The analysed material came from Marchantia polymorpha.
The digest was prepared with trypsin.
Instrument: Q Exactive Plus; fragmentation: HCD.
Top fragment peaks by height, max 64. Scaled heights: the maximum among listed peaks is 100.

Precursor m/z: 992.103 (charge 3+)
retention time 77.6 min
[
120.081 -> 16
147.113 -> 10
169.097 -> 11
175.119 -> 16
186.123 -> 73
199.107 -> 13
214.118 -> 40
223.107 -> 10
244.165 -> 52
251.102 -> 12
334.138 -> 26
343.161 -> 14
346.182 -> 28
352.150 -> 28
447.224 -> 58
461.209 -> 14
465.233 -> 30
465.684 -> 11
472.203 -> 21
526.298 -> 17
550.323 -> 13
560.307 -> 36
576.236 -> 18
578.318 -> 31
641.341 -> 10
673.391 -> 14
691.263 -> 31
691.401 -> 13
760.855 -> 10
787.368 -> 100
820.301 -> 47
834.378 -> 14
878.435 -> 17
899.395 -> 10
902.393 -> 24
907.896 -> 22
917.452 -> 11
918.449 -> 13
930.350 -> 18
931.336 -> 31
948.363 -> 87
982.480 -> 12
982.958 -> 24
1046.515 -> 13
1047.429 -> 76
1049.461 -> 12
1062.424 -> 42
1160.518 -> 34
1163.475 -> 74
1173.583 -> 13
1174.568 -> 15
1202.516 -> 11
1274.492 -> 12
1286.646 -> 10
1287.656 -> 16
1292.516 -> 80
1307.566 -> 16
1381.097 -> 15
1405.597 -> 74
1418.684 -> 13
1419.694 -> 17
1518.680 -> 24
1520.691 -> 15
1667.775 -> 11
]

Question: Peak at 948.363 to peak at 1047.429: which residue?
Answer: Spacing 99.066 -> valine (V), residue mass 99.068.

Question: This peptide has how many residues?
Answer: Residues: 26.

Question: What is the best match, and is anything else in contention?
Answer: {"NVEEVGLHPGTEEEFM[Oxidation]IVQEDDDNGR": "99%"}

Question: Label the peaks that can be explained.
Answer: y8 (948.363); y9 (1047.429); a2 (186.123); y7 (820.301); b2 (214.118); y10 (1160.518); y8-NH3 (931.336); y6 (691.263); y3 (346.182); b16 2+ (907.896); b4 (472.203); y8-H2O (930.350); y5 (576.236); b8 (878.435); y11 (1307.566); imm(F) (120.081); y1 (175.119); y24 2+ (1381.097); b14 (1520.691); y4 (461.209); b15 2+ (834.378); b3 (343.161); y21 2+ (1202.516); y8-H2O 2+ (465.684); b14 2+ (760.855); b16-NH3 2+ (899.395)

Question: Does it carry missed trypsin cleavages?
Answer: Missed cleavages: none.